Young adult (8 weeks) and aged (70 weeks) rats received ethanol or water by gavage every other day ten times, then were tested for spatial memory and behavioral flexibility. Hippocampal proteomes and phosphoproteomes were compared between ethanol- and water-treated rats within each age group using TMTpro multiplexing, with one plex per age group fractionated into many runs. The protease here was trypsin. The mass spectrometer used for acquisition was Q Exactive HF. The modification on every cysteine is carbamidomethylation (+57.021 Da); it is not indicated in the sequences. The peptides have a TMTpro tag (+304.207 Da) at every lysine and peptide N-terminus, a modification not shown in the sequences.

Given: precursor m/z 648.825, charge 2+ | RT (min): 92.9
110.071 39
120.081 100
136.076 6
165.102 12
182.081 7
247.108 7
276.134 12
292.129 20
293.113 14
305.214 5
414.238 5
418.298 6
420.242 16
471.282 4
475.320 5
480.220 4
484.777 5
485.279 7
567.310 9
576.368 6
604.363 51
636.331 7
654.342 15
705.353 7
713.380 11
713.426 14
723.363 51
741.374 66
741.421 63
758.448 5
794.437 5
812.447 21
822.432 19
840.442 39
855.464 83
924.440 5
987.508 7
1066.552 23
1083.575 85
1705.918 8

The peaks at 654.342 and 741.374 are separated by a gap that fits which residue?
They sit 87.032 apart, and that matches serine (S) (residue mass 87.032).

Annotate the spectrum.
120.081 imm. F, 136.076 imm. Y, 182.081 y1, 276.134 FQ internal, 292.129 y2-H2O, 293.113 y2-NH3, 305.214 tag ion, 420.242 b1, 567.310 b2, 636.331 b3-H2O, 654.342 b3, 713.380 a4, 723.363 b4-H2O, 741.374 b4, 812.447 a5, 822.432 b5-H2O, 840.442 b5, 987.508 b6

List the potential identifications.
  DFSSVFQY - 99%

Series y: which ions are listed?
y1.